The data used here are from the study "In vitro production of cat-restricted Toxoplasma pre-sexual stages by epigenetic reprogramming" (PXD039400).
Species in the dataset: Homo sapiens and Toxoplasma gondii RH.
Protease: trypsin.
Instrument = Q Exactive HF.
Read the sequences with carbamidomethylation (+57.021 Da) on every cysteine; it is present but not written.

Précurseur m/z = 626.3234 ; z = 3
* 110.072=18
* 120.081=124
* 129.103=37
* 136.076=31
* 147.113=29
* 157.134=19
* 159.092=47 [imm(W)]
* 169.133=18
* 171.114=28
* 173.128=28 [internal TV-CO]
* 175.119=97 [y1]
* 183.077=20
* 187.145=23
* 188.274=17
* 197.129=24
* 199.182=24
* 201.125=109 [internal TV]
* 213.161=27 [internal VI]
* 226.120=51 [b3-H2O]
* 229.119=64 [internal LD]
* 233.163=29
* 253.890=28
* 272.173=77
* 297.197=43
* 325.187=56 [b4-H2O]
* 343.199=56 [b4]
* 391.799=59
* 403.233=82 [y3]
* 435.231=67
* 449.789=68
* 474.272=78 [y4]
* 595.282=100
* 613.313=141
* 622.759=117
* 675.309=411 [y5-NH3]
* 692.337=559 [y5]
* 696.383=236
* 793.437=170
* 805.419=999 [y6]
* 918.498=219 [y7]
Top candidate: AATVIAADDMLLW(+31.99)ALDR
Certainty: uncertain